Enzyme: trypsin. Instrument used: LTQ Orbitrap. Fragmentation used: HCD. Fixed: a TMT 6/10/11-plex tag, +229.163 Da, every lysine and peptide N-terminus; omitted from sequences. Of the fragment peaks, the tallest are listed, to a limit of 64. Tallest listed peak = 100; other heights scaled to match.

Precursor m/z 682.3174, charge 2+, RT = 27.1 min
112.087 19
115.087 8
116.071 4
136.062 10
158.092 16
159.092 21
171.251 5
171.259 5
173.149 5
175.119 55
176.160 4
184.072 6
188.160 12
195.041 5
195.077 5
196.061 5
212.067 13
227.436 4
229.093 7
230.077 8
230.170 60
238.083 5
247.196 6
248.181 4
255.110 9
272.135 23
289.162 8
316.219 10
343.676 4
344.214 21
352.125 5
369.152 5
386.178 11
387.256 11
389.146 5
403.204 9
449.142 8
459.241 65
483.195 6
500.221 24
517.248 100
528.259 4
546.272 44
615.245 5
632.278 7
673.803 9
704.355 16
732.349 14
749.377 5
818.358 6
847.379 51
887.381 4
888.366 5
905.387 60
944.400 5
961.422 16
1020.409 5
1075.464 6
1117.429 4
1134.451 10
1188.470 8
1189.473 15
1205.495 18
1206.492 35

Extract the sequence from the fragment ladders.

Precursor: m/z 682.3174; charge: 2+; neutral mass: 1362.620 Da.

For the y series, read from the C-terminus and start from water plus a proton (19.018):
y1 175.119: +156.101 = R
y2 289.162: +114.043 = N
y3 403.204: +114.042 = N
y4 517.248: +114.044 = N
y5 632.278: +115.030 = D
y6 818.358: +186.080 = W
y7 905.387: +87.029 = S
y8 1020.409: +115.022 = D
From: last y ion; to: whole peptide (MH+); difference: 343.22 = N with the terminal +229.16

With a proton (1.007) as the starting point, the b ladder from the N-terminus reads:
b1 344.214: +343.207 = N with the terminal +229.16
b2 459.241: +115.027 = D
b3 546.272: +87.031 = S
b4 732.349: +186.077 = W
b5 847.379: +115.030 = D
b6 961.422: +114.043 = N
b7 1075.464: +114.042 = N
Step from the final b ion to the whole peptide (MH+ - H2O): 270.15 = tentatively N + R, order unknown

So the match is NDSWDNNNR, and its mass works out to 1362.612 Da.

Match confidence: 99%
Annotation:
imm. R-NH3	112.087
y1-NH3	158.092
imm. W	159.092
y1	175.119
internal NN	229.093
internal DN	230.077
whole tag	230.170
y2-NH3	272.135
y2	289.162
a1	316.219
b1	344.214
y3-NH3	386.178
internal DSW	389.146
y3	403.204
b2	459.241
y4-NH3	500.221
y4	517.248
b3-H2O	528.259
b3	546.272
y5-NH3	615.245
y5	632.278
precursor-NH3²⁺	673.803
a4	704.355
b4	732.349
y6	818.358
b5	847.379
y7-H2O	887.381
y7-NH3	888.366
y7	905.387
b6-NH3	944.400
b6	961.422
y8	1020.409
b7	1075.464